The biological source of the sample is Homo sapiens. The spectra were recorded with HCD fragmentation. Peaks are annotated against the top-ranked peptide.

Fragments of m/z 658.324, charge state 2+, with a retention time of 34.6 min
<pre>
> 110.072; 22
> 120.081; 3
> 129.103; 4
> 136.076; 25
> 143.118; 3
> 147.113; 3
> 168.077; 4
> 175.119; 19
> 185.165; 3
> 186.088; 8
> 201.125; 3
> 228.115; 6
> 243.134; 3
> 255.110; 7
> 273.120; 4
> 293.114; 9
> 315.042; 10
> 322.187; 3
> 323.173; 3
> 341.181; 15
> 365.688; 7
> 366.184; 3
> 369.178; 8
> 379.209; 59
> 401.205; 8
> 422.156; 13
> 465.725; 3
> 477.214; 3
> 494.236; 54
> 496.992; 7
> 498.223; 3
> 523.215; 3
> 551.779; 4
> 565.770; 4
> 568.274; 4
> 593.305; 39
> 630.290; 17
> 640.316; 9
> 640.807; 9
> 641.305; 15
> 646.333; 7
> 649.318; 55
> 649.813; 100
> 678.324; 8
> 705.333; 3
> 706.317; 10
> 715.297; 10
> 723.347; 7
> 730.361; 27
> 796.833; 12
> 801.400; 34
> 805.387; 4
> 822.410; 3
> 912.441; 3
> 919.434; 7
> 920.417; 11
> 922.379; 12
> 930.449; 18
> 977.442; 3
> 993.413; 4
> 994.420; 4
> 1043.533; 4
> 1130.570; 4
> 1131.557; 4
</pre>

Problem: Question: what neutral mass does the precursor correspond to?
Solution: 1314.633 Da; that is (m/z − 1.00728) times 2.

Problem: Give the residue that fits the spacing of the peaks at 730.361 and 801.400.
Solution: Spacing 71.039 -> alanine (A), residue mass 71.037.

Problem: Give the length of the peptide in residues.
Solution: Length: 12 residues.

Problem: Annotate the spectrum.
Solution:
175.119,y1 +R
322.187,y2 +F
379.209,y3 +G
494.236,y4 +N(deam)
593.305,y5 +V
730.361,y6 +H
365.688,y6^2
801.400,y7 +A
401.205,y7^2
930.449,y8 +E
465.725,y8^2
1043.533,y9 +L
1130.570,y10 +S
186.088,b2 +QG
273.120,b3 +S
723.347,b7
822.410,b8 +V
477.214,y4-17
912.441,y8-18
168.077,b2-18
255.110,b3-18
369.178,b4-17
498.223,b5-17
568.274,b6-18
705.333,b7-18
706.317,b7-17
805.387,b8-17
919.434,b9-18
920.417,b9-17
977.442,b10-17
649.318,p-18^2
649.813,p-17^2
201.125,internal-SL
243.134,internal-LE
110.072,immonium H
120.081,immonium F

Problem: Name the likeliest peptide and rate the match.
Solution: QGSLEAHVN(deam)GFR
Posterior probability: 99%

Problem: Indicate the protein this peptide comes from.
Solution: FACT complex subunit SPT16 (SUPT16H, Q9Y5B9), residues 677 to 688.

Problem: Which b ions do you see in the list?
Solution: b2, b3, b7 and b8.

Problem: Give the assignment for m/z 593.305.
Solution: The m/z 593.305 peak is y5, meaning the last 5 residues (VNGFR), charge 1+.